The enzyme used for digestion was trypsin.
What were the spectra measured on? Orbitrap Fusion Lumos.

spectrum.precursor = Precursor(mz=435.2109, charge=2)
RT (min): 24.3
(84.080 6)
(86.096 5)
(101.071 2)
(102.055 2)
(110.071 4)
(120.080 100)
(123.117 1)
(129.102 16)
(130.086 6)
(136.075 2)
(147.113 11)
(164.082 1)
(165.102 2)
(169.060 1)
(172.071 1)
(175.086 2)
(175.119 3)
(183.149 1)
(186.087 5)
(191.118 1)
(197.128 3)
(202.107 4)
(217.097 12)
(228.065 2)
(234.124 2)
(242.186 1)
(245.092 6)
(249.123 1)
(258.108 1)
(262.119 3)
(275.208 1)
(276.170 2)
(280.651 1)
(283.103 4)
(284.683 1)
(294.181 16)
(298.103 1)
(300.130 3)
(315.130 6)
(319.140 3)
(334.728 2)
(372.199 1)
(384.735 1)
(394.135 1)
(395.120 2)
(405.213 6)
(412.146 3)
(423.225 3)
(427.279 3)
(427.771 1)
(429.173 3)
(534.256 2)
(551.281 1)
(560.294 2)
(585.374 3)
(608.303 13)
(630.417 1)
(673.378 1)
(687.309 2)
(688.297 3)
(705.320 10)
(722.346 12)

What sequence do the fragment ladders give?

Converting the precursor at m/z 435.2109 (2+) to neutral mass gives 868.407 Da.

y series from the C-terminal end, starting value H2O + H+ (19.018):
y1 147.113: +128.095 = K
y2 294.181: +147.068 = F
y3 423.225: +129.044 = E
y4 551.281: +128.056 = Q
y5 608.303: +57.022 = G
y6 722.346: +114.043 = N
From the last y ion up to MH+: 147.07 = F

b ladder as read from the N-terminus, with a proton (1.007) as the base:
b2 262.119: +261.112 = possibly F + N (order not shown)
b3 319.140: +57.021 = G

The matched peptide reads FNGQEFK and has a calculated mass of 868.408 Da.

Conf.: 99%
Interpreted peaks:
y(1)+ +K: 147.113
y(2)+ +F: 294.181
y(3)+ +E: 423.225
y(4)+ +Q: 551.281
y(5)+ +G: 608.303
y(6)+ +N: 722.346
b(2)+ +FN: 262.119
b(3)+ +G: 319.140
y(1)-H2O+: 129.102
y(1)-NH3+: 130.086
y(2)-H2O+: 276.170
y(3)-H2O+: 405.213
y(4)-NH3+: 534.256
y(6)-NH3+: 705.320
b(2)-NH3+: 245.092
a(2)+: 234.124
NG internal: 172.071
GQ internal: 186.087
QE internal: 258.108
NGQ internal: 300.130
GQE internal: 315.130
NGQE internal: 429.173
K-NH3 immonium: 84.080
Q immonium: 101.071
E immonium: 102.055
F immonium: 120.080